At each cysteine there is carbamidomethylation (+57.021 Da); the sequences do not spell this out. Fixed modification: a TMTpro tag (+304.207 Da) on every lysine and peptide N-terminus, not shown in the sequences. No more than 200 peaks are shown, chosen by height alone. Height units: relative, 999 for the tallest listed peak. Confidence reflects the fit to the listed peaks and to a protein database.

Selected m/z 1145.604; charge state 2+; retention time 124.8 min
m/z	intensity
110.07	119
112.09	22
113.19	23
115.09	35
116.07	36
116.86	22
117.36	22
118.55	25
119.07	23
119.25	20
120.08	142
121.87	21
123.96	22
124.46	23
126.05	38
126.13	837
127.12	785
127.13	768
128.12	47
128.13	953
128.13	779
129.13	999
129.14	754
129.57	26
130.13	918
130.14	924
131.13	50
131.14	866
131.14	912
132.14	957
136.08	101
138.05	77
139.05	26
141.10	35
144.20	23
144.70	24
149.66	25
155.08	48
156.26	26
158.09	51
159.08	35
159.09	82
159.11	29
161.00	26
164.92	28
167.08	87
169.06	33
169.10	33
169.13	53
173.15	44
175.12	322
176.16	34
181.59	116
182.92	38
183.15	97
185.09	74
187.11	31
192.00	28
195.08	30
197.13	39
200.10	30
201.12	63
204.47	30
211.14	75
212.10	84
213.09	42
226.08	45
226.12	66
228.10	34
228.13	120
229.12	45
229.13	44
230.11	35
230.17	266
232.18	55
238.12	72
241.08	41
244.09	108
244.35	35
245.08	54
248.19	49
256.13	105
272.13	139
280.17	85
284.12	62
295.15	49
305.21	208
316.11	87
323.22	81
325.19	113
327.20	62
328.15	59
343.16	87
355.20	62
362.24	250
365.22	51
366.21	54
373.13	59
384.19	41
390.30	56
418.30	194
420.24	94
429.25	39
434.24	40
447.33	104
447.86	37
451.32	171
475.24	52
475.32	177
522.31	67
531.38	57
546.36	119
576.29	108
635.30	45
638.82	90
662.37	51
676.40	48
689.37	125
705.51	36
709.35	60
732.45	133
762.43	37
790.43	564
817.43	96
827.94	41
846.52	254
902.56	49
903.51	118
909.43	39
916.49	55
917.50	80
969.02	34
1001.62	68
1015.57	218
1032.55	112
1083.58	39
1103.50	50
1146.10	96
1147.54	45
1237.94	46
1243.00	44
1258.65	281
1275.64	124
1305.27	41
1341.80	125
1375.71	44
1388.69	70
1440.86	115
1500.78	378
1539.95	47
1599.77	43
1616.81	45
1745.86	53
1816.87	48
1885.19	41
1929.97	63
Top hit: GLAEDIENEVVQITWNR
Confidence in the match: confident, 99%
Not ruled out: none close
PTMs: only the fixed ones; Molecular formula: C94[13C]7H161N25[15N]2O33; Calculated monoisotopic mass: 2289.1926 Da; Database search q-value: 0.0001; Taxon: Mus musculus; Neutral mass: 2289.193 Da
What each peak is: reporter ion = 129.13 | reporter ion = 132.14 | reporter ion = 128.13 | reporter ion = 130.14 | reporter ion = 130.13 | reporter ion = 131.14 | reporter ion = 131.14 | reporter ion = 126.13 | reporter ion = 127.12 | reporter ion = 128.13 | reporter ion = 127.13 | reporter ion = 129.14 | b5+ = 790.43 | y12+ = 1500.78 | y1+ = 175.12 | y10+ = 1258.65 | b1+ = 362.24 | y8+ = 1015.57 | tag ion = 305.21 | b2+ = 475.32 | y2-NH3+ = 272.13 | y5+ = 689.37 | b9+ = 1275.64 | b3+ = 546.36 | b6+ = 903.51 | b7+ = 1032.55 | y4+ = 576.29 | a2+ = 447.33 | y6+ = 817.43 | int AED = 316.11 | int NEV = 343.16 | imm W = 159.09 | int VVQ = 327.20 | int ENE = 373.13 | y7+ = 916.49 | y3+ = 475.24 | y1-NH3+ = 158.09 | reporter ion = 131.13 | reporter ion = 128.12 | a5+ = 762.43 | imm R-NH3 = 112.09

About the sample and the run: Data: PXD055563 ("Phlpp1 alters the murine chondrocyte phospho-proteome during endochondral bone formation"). Taxonomy: Mus musculus. The sample: material: chondrocytes; extract: total protein (unenriched); fraction: 08. The digestion used trypsin. The data come from Orbitrap Fusion Lumos.